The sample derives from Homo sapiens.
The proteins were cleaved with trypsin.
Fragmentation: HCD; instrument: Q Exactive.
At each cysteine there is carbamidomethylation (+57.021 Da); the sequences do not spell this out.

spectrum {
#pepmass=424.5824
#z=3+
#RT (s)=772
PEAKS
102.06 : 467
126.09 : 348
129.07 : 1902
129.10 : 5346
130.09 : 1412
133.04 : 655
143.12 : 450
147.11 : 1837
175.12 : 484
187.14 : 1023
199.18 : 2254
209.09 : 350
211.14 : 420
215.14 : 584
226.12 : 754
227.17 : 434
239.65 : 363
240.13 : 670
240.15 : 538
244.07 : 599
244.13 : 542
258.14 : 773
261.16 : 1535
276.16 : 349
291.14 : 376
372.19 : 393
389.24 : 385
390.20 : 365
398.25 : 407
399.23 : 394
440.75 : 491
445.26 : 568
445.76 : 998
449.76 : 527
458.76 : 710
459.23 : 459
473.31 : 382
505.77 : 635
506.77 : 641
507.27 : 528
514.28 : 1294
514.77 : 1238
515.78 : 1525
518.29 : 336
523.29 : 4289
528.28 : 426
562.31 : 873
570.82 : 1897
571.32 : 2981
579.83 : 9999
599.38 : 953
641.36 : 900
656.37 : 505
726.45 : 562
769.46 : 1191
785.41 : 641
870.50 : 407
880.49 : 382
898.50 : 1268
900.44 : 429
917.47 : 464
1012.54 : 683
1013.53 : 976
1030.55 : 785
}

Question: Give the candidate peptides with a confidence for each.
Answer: ILERLEKENK
Reliability: confident, 99%
Could also be: none close

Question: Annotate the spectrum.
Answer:
m/z 147.11: y1
m/z 261.16: y2
m/z 390.20: y3
m/z 518.29: y4
m/z 458.76: y7++
m/z 523.29: y8++
m/z 579.83: y9++
m/z 227.17: b2
m/z 129.10: y1-H2O
m/z 130.09: y1-NH3
m/z 244.13: y2-NH3
m/z 372.19: y3-H2O
m/z 449.76: y7-H2O++
m/z 514.28: y8-H2O++
m/z 514.77: y8-NH3++
m/z 570.82: y9-H2O++
m/z 571.32: y9-NH3++
m/z 199.18: a2
m/z 240.13: int(EK-H2O)
m/z 258.14: int(EK)
m/z 399.23: int(LER)
m/z 528.28: int(ERLE)
m/z 102.06: immonium E